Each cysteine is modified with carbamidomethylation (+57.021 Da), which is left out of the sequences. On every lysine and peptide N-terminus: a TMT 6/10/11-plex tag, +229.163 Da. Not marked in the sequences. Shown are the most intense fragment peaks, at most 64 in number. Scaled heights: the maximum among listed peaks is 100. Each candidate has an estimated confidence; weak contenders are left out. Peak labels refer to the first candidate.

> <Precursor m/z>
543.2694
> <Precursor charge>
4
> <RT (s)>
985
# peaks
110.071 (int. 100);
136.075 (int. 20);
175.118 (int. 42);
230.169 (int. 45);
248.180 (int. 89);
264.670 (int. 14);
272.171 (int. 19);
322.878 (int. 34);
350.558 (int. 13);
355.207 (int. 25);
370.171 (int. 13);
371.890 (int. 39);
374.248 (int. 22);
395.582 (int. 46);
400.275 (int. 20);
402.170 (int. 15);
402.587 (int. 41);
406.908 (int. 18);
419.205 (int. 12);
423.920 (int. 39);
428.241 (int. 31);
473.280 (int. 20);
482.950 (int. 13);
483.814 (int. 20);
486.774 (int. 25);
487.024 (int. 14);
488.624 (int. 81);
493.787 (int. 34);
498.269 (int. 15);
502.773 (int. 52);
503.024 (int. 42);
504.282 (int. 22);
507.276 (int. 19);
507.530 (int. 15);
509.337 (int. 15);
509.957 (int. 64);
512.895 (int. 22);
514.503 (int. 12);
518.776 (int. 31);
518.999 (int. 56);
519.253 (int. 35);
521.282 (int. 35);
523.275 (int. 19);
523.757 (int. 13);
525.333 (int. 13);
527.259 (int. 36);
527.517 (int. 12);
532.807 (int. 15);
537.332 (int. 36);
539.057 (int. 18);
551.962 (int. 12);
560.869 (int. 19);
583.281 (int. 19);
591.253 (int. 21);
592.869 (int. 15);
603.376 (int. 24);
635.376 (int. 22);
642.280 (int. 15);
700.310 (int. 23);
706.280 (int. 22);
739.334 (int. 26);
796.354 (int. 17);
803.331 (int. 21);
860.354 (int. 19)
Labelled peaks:
y1: 175.12
y2: 272.17
y3: 419.21
y5: 591.25
y6: 706.28
y7: 803.33
y7++: 402.17
y8: 860.35
b5++: 532.81
y3-CH4SO: 355.21
y5-CH4SO: 527.26
y6-CH4SO: 642.28
y7-CH4SO: 739.33
y7-CH4SO++: 370.17
y8-CH4SO: 796.35
b5-H3PO4++: 483.81
b8-H3PO4++: 635.38
precursor-H3PO4++++: 518.78
intact tag: 230.17
Possible identities:
1) KRPGS[Phospho]M[Oxidation]VGPDGDM[Oxidation]PR	90%
Formula: C81[13C]8H151N24[15N]2O30PS2
Monoisotopic mass: 2169.0478 Da
Error: +0.3 ppm
Explained intensity: 25%
Cleavages seen: 8 of 14
Protein match: Rho GTPase-activating protein 17 (arhgap17a, F1R7M1)
Species: Danio rerio
Order taken from the database: K1-S5, M6-V7, G11-D12

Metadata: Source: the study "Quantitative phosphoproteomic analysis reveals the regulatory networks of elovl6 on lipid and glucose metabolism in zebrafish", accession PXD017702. The sample was taken from Danio rerio. The study asks how loss of the fatty acid elongase elovl6 rewires lipid and glucose metabolism in zebrafish liver. Livers of wild-type and elovl6 knockout fish (three fish pooled per sample, three samples per genotype) were analysed by transcriptomics, TMT proteomics and TMT phosphoproteomics. These runs are high-pH fractions of one TMT-labelled, phosphopeptide-enriched pool holding both genotypes. Sample conditions: material: liver; extract: IMAC phosphopeptide enrichment; tmt mix: wild type and elovl6 knockout livers. Proteolysis was carried out with trypsin. Which instrument and fragmentation? Q Exactive Plus and HCD.